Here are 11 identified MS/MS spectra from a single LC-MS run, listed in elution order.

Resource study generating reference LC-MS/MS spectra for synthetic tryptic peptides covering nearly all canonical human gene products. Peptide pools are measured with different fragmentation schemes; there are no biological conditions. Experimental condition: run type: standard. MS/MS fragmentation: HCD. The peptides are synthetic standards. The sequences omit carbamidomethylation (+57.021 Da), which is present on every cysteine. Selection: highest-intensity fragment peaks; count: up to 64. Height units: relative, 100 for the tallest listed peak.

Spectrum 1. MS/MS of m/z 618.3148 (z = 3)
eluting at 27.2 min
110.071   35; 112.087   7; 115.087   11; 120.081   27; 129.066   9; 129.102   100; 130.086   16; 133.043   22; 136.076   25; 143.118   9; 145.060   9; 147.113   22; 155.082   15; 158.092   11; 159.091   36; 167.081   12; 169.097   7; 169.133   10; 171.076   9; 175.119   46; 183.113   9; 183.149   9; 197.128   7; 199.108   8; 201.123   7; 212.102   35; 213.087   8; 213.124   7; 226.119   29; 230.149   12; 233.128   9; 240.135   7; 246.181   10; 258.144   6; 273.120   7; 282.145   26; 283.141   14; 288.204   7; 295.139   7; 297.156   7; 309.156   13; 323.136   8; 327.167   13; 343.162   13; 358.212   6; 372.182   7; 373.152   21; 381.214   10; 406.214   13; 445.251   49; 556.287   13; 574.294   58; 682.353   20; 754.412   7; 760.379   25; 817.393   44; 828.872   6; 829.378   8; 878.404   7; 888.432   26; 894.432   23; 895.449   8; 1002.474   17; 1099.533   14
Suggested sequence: LKDAPGATPNAGWEGNVR
Estimated probability: 90%
PTMs: none | Monoisotopic mass: 1851.9228 Da | Matched intensity: 40% | Precursor neutral mass: 1851.923 Da
Fragment ions: 175.12 y1, 445.25 y4, 574.29 y5, 760.38 y6, 817.39 y7, 888.43 y8, 1002.47 y9, 1099.53 y10, 754.41 b8, 158.09 y1-17, 556.29 y5-18, 372.18 y6-17^2+, 226.12 internal APG, 283.14 internal PNA, 297.16 internal APGA, 327.17 internal PGAT, 373.15 internal GWE, 112.09 imm. R-17, 159.09 imm. W

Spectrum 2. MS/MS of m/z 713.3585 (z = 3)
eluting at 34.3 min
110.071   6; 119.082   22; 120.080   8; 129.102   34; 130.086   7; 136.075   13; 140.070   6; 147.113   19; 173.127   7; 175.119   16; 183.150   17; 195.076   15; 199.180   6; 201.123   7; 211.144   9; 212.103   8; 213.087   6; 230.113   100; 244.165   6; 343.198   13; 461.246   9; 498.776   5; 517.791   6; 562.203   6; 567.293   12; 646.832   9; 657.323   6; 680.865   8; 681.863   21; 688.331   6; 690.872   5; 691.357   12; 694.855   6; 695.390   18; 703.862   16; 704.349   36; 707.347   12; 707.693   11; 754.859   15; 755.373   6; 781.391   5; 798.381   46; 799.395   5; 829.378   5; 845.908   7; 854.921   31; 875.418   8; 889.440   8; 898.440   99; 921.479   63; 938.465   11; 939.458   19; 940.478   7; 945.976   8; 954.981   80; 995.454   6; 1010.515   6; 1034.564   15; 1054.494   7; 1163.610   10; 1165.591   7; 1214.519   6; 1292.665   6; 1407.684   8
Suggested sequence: TQISLSTDEELPEKYTQR
Estimated probability: 99%
PTMs: none | Monoisotopic mass: 2137.0539 Da | Matched intensity: 70% | Precursor neutral mass: 2137.054 Da
Fragment ions: 175.12 y1, 567.29 y4, 695.39 y5, 921.48 y7, 461.25 y7^2+, 1034.56 y8, 517.79 y8^2+, 1163.61 y9, 1292.67 y10, 646.83 y10^2+, 1407.68 y11, 704.35 y11^2+, 754.86 y12^2+, 798.38 y13^2+, 854.92 y14^2+, 898.44 y15^2+, 954.98 y16^2+, 230.11 b2, 343.20 b3, 845.91 y14-18^2+, 889.44 y15-18^2+, 945.98 y16-18^2+, 1010.52 y17-17^2+, 212.10 b2-18, 213.09 b2-17, 829.38 b8-17, 707.35 precursor-18^3+, 707.69 precursor-17^3+, 173.13 internal IS-28, 183.15 internal LP-28, 201.12 internal IS, 211.14 internal LP, 136.08 imm. Y

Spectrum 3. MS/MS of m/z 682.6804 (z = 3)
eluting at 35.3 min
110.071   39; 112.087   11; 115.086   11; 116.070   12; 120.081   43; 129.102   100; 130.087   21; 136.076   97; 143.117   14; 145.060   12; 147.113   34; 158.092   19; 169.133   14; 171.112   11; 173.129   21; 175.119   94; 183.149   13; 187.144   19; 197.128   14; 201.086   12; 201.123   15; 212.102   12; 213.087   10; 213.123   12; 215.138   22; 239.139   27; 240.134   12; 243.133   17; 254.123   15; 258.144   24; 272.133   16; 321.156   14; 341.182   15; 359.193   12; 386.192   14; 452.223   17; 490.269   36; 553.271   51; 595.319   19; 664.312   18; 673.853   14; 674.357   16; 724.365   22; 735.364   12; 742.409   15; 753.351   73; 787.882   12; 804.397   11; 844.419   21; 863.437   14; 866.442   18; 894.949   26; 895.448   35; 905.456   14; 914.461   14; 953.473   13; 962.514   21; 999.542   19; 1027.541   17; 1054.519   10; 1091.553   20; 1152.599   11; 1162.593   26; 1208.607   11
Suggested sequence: SGLTLNRYSTSLAETYNR
Estimated probability: 99%
PTMs: none | Monoisotopic mass: 2045.0178 Da | Matched intensity: 55% | Precursor neutral mass: 2045.019 Da
Fragment ions: 175.12 y1, 452.22 y3, 553.27 y4, 753.35 y6, 866.44 y7, 953.47 y8, 1054.52 y9, 787.88 y13^2+, 844.42 y14^2+, 894.95 y15^2+, 145.06 b2, 258.14 b3, 359.19 b4, 742.41 b7, 158.09 y1-17, 272.13 y2-17, 664.31 y5-18, 240.13 b3-18, 341.18 b4-18, 1162.59 b11-18, 673.85 b13-18^2+, 674.36 b13-17^2+, 143.12 internal GL-28, 171.11 internal GL, 173.13 internal SL-28, 187.14 internal LT-28, 197.13 internal LT-18, 201.09 internal AE, 201.12 internal SL, 215.14 internal LT, 112.09 imm. R-17, 136.08 imm. Y, 895.45 y15^2+ 13C

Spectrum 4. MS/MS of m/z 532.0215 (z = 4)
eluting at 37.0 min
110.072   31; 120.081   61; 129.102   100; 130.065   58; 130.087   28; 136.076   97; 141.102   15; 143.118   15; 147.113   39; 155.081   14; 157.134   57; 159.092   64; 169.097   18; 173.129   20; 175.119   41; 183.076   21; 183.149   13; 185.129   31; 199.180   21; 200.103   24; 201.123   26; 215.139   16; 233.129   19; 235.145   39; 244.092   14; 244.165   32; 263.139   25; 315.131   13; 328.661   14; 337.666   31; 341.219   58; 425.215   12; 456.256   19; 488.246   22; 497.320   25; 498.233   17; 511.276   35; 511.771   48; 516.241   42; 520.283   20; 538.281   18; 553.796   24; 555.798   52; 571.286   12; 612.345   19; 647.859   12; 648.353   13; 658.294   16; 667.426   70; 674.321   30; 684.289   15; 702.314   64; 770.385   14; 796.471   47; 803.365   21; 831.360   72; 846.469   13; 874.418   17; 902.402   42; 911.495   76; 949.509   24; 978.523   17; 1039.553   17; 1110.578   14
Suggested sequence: ERETWEALAQDEGLRPPK
Estimated probability: 99%
PTMs: none | Monoisotopic mass: 2124.0600 Da | Matched intensity: 59% | Precursor neutral mass: 2124.057 Da
Fragment ions: 147.11 y1, 244.17 y2, 341.22 y3, 497.32 y4, 667.43 y6, 796.47 y7, 911.50 y8, 456.26 y8^2+, 1039.55 y9, 520.28 y9^2+, 1110.58 y10, 555.80 y10^2+, 612.35 y11^2+, 647.86 y12^2+, 516.24 b4, 702.31 b5, 831.36 b6, 902.40 b7, 129.10 y1-18, 130.09 y1-17, 511.28 y9-18^2+, 511.77 y9-17^2+, 498.23 b4-18, 488.25 a4, 803.37 a6, 157.13 internal AL-28, 185.13 internal AL, 200.10 internal AQ, 244.09 internal QD, 315.13 internal AQD, 159.09 imm. W

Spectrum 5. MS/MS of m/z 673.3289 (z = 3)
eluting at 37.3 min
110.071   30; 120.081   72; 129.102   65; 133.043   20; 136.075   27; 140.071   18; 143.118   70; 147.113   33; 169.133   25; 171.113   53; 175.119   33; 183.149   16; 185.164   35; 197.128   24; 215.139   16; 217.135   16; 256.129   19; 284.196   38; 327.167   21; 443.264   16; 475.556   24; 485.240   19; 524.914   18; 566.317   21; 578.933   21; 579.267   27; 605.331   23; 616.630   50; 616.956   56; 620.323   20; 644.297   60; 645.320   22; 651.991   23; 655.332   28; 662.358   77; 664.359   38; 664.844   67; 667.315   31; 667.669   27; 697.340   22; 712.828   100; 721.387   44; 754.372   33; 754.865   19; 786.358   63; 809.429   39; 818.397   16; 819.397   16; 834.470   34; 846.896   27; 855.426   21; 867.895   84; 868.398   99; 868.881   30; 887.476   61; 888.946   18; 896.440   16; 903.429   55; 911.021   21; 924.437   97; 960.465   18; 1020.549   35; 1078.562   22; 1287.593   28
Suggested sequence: AVIYFHGGGFCFGSSKQR
Estimated probability: 99%
PTMs: only the fixed ones | Monoisotopic mass: 2016.9629 Da | Matched intensity: 48% | Precursor neutral mass: 2016.965 Da
Fragment ions: 175.12 y1, 605.33 y5, 662.36 y6, 809.43 y7, 1287.59 y12, 644.30 y12^2+, 712.83 y13^2+, 786.36 y14^2+, 867.90 y15^2+, 578.93 y15^3+, 924.44 y16^2+, 616.63 y16^3+, 171.11 b2, 284.20 b3, 143.12 a2, 110.07 imm. H, 120.08 imm. F, 133.04 imm. C(cam), 136.08 imm. Y, 579.27 y15^3+ 13C, 868.40 y15^2+ 13C

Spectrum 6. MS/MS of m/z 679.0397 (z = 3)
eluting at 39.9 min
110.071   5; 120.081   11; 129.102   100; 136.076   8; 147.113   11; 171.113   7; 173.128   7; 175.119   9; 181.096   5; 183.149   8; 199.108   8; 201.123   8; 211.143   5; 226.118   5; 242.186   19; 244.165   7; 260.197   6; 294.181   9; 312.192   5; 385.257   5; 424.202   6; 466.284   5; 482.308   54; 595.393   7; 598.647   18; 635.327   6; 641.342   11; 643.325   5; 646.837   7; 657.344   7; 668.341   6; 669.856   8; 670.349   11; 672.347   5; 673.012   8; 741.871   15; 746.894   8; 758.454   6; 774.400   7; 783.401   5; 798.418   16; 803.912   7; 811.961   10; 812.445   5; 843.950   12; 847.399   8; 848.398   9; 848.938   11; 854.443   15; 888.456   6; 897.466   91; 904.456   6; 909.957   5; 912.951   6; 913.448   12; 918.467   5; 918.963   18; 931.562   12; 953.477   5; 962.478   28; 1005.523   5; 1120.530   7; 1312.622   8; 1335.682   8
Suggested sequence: LKPTIFSKDSCYLPPLR
Estimated probability: 99%
PTMs: only the fixed ones | Monoisotopic mass: 2034.0972 Da | Matched intensity: 42% | Precursor neutral mass: 2034.097 Da
Fragment ions: 175.12 y1, 385.26 y3, 482.31 y4, 595.39 y5, 758.45 y6, 1005.52 y8, 1120.53 y9, 1335.68 y11, 668.34 y11^2+, 741.87 y12^2+, 798.42 y13^2+, 848.94 y14^2+, 897.47 y15^2+, 598.65 y15^3+, 641.34 y16^3+, 242.19 b2, 888.46 y15-18^2+, 294.18 internal PTI-18, 312.19 internal PTI, 120.08 imm. F, 136.08 imm. Y

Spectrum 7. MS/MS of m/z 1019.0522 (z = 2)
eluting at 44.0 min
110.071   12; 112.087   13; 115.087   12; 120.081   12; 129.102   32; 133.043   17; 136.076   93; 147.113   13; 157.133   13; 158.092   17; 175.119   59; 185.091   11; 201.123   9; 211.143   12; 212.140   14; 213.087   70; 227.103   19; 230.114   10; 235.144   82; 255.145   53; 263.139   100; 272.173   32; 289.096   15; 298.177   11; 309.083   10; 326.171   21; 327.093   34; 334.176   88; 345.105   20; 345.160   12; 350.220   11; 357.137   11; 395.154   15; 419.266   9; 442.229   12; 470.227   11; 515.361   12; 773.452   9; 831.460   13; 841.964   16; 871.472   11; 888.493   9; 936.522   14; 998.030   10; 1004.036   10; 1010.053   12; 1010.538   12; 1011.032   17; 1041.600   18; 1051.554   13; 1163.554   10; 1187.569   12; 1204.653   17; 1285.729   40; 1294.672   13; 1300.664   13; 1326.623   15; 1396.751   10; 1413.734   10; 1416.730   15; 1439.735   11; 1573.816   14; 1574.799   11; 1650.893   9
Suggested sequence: YVAICQPLRYSTLLSPR
Estimated probability: 90%
PTMs: only the fixed ones | Monoisotopic mass: 2036.0877 Da | Matched intensity: 55% | Precursor neutral mass: 2036.090 Da
Fragment ions: 175.12 y1, 272.17 y2, 773.45 y7, 936.52 y8, 263.14 b2, 334.18 b3, 158.09 y1-17, 255.15 y2-17, 1285.73 y11-17, 1573.82 y13-17, 235.14 a2, 1010.05 precursor-18^2+, 1010.54 precursor-17^2+, 185.09 internal SP, 201.12 internal LS, 211.14 internal PL, 289.10 internal CQ, 298.18 internal LSP, 345.16 internal AIC, 112.09 imm. R-17, 133.04 imm. C(cam), 136.08 imm. Y, 1011.03 precursor-17^2+ 13C

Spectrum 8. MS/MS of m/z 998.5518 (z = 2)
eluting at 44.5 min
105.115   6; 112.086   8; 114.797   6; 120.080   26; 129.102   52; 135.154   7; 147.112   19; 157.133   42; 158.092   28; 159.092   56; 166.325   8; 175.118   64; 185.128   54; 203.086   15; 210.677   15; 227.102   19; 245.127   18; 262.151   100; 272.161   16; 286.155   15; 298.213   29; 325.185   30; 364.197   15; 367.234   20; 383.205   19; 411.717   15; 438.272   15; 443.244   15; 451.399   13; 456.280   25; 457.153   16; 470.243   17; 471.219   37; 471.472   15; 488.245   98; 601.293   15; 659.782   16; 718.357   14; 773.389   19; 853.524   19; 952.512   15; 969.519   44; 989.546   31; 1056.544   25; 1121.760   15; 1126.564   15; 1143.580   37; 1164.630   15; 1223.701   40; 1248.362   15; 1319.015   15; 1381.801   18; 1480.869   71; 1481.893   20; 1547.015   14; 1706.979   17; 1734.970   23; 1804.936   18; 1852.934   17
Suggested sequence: ALLSALQRSSPVWVPESR
Estimated probability: 99%
PTMs: none | Monoisotopic mass: 1995.0902 Da | Matched intensity: 62% | Precursor neutral mass: 1995.089 Da
Fragment ions: 175.12 y1, 262.15 y2, 488.25 y4, 773.39 y6, 969.52 y8, 1056.54 y9, 1143.58 y10, 185.13 b2, 298.21 b3, 456.28 b5, 853.52 b8, 1223.70 b12, 1734.97 b16, 158.09 y1-17, 245.13 y2-17, 471.22 y4-17, 1126.56 y10-17, 367.23 b4-18, 438.27 b5-18, 1804.94 b17-17, 157.13 a2, 989.55 precursor-18^2+, 227.10 internal PE, 272.16 internal LSA, 286.16 internal VW, 383.21 internal PVW, 112.09 imm. R-17, 159.09 imm. W

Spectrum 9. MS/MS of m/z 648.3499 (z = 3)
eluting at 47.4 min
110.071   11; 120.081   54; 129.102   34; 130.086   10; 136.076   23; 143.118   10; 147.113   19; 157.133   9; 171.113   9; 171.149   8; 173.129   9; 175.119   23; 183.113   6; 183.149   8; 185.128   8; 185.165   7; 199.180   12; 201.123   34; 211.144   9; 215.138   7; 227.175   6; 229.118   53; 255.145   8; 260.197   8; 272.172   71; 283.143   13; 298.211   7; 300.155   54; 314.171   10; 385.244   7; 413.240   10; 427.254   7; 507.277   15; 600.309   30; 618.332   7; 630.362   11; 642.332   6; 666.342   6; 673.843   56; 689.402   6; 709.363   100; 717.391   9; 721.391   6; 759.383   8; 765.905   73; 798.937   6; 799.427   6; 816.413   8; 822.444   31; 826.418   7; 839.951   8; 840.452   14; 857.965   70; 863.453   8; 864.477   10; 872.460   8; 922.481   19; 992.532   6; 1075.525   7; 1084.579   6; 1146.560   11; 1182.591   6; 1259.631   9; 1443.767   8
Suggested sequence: VEALLAFGEGLAQRSEPR
Estimated probability: 99%
PTMs: none | Monoisotopic mass: 1942.0272 Da | Matched intensity: 70% | Precursor neutral mass: 1942.028 Da
Fragment ions: 175.12 y1, 272.17 y2, 507.28 y9^2+, 600.31 y11^2+, 673.84 y12^2+, 709.36 y13^2+, 765.91 y14^2+, 822.44 y15^2+, 857.97 y16^2+, 922.48 y17^2+, 229.12 b2, 300.16 b3, 413.24 b4, 255.15 y2-17, 826.42 y7-17, 1182.59 y11-17, 201.12 a2, 385.24 a4, 143.12 internal GL-28, 157.13 internal AL-28, 171.11 internal GL, 185.13 internal AL, 199.18 internal LL-28, 227.18 internal LL, 298.21 internal ALL, 314.17 internal EAL, 427.25 internal EALL, 120.08 imm. F

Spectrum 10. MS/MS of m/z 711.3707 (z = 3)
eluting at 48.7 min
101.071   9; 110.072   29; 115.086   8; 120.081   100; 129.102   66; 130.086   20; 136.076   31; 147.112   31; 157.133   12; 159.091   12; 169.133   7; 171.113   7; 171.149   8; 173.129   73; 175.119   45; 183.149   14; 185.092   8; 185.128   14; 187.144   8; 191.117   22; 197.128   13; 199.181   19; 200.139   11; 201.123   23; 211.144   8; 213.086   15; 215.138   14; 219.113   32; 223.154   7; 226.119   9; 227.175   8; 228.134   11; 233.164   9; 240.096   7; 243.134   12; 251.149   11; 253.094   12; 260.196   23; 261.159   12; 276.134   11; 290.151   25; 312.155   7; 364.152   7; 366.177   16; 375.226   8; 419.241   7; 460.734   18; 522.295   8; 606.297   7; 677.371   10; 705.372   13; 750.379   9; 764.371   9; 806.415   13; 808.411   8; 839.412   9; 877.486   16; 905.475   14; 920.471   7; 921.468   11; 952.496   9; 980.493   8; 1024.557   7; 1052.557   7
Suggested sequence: TVFSRSQVFQLESTFDLK
Estimated probability: 99%
PTMs: none | Monoisotopic mass: 2131.0950 Da | Matched intensity: 44% | Precursor neutral mass: 2131.090 Da
Fragment ions: 147.11 y1, 260.20 y2, 375.23 y3, 522.30 y4, 839.41 y7, 952.50 y8, 201.12 b2, 806.42 b7, 905.48 b8, 1052.56 b9, 129.10 y1-18, 130.09 y1-17, 173.13 a2, 877.49 a8, 1024.56 a9, 705.37 precursor-18^3+, 364.15 internal TFD, 101.07 imm. Q, 120.08 imm. F

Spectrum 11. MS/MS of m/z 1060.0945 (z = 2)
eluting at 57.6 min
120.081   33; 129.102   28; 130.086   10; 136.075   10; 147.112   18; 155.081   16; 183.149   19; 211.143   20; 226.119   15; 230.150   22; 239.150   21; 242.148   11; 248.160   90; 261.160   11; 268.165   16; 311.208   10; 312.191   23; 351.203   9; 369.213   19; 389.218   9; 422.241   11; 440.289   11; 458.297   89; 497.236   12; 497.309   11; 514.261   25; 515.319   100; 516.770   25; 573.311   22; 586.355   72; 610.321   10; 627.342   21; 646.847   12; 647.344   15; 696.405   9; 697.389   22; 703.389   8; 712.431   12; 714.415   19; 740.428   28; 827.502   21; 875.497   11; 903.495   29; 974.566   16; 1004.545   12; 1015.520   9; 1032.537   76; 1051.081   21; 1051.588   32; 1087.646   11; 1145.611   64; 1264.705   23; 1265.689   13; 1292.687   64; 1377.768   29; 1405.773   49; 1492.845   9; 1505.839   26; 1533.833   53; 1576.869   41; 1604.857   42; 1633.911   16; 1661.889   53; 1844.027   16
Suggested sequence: VREEILYELFLQAGPLTK
Estimated probability: 99%
PTMs: none | Monoisotopic mass: 2118.1725 Da | Matched intensity: 92% | Precursor neutral mass: 2118.174 Da
Fragment ions: 147.11 y1, 248.16 y2, 458.30 y4, 515.32 y5, 586.36 y6, 714.42 y7, 827.50 y8, 974.57 y9, 1087.65 y10, 1492.85 y13, 514.26 b4, 627.34 b5, 740.43 b6, 903.50 b7, 1032.54 b8, 1145.61 b9, 573.31 b9^2+, 1292.69 b10, 646.85 b10^2+, 1405.77 b11, 703.39 b11^2+, 1533.83 b12, 1604.86 b13, 1661.89 b14, 129.10 y1-18, 130.09 y1-17, 230.15 y2-18, 440.29 y4-18, 497.31 y5-18, 696.41 y7-18, 697.39 y7-17, 239.15 b2-17, 497.24 b4-17, 610.32 b5-17, 712.43 a6, 875.50 a7, 1004.55 a8, 1377.77 a11, 1505.84 a12, 1576.87 a13, 1051.08 precursor-18^2+, 1051.59 precursor-17^2+, 155.08 internal GP, 183.15 internal PL-28, 211.14 internal PL, 226.12 internal AGP, 242.15 internal LQ, 261.16 internal LF, 268.17 internal GPL, 312.19 internal PLT, 369.21 internal GPLT, 389.22 internal FLQ, 120.08 imm. F, 136.08 imm. Y, 647.34 b10^2+ 13C